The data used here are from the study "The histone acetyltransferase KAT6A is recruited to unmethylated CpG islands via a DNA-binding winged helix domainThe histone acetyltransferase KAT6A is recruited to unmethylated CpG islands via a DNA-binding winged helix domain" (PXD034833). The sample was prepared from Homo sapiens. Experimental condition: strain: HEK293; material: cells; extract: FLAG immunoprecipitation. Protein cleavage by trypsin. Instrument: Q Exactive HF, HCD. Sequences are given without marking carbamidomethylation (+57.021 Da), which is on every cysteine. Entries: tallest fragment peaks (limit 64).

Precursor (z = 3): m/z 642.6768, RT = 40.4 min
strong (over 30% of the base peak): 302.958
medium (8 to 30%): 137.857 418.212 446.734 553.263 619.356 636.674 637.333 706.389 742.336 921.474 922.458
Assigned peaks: 619.356 y5; 706.389 y6 +S; 921.474 y8 +SQ; 553.263 b5; 446.734 b9++; 418.212 y3-NH3; 636.674 precursor-H2O+++
Rank 1: GRMHAPGKGLSQSALPYR, 90%
Formula: C83H136N28O23S; Mass error: +1.7 ppm; Share of listed intensity explained: 48%; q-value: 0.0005; From protein: Small ribosomal subunit protein uS15 (RPS13, P62277); Taxon: Homo sapiens; Measured neutral mass: 1925.009 Da